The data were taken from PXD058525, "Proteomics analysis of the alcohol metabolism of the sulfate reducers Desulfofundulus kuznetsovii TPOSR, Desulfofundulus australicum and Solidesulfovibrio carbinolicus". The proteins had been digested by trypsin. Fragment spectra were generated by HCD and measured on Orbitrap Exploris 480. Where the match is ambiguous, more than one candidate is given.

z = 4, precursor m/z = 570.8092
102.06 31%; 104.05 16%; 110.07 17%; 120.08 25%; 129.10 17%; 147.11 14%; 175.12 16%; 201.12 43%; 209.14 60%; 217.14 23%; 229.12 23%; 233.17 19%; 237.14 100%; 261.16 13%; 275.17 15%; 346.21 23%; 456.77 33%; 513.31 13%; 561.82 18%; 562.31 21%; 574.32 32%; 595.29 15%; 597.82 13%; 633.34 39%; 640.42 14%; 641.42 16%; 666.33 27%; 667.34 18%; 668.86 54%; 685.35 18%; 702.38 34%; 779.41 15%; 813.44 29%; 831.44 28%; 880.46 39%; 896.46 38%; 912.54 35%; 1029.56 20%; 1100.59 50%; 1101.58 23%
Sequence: HVPEVAPVHLDAALEQDLAGAK
Probability: 0.90
Modifications: none
Molecular formula: C101H162N28O32
Monoisotopic mass: 2279.1910 Da
Share of listed intensity explained: 51%
Cleavages seen: 10 of 21
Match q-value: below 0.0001
Observed mass: 2279.208 Da
Peak assignments: immonium E at 102.06; immonium H at 110.07; y1-H2O at 129.10; y1 at 147.11; y2-NH3 at 201.12; a2 at 209.14; int EV at 229.12; b2 at 237.14; y3 at 275.17; y4 at 346.21; b5 at 562.31; y6 at 574.32; b11(2+) at 597.82; b6 at 633.34; b13(2+) at 668.86; y7-NH3 at 685.35; y7 at 702.38